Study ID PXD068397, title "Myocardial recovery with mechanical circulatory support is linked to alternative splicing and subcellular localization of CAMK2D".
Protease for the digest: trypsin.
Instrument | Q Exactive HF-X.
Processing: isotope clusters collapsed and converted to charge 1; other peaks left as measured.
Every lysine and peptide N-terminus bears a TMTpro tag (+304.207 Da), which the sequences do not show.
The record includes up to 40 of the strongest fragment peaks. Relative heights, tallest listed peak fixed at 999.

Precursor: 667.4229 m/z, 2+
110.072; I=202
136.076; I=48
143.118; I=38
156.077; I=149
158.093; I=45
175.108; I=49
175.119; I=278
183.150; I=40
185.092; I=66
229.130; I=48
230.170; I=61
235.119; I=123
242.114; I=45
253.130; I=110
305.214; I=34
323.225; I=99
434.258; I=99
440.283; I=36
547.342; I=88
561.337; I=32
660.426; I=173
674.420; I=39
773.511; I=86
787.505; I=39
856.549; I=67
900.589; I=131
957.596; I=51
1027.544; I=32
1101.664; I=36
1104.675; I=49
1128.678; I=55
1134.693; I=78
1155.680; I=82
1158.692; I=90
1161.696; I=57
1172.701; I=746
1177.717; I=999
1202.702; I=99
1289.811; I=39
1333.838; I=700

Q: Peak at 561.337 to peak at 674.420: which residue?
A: The two peaks differ by 113.083; this matches leucine or isoleucine (L/I), residue mass 113.084.

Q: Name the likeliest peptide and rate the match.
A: ELLLTTIAR - 99%

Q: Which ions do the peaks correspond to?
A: 175.119 [y1], 561.337 [y5], 674.420 [y6], 787.505 [y7], 900.589 [y8], 434.258 [b1], 547.342 [b2], 660.426 [b3], 773.511 [b4], 158.093 [y1-NH3], 229.130 [y2-NH3], 856.549 [b5-H2O], 957.596 [b6-H2O], 1333.838 [prec], 305.214 [intact tag]

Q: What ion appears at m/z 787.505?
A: The signal at m/z 787.505 corresponds to y7, namely the last 7 residues (LLTTIAR), charge 1+.

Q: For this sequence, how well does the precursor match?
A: Against the calculated m/z of 667.4223, the error is +0.8 ppm.

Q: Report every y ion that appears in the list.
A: y1, y5, y6, y7 and y8.

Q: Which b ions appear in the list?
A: b1, b2, b3 and b4.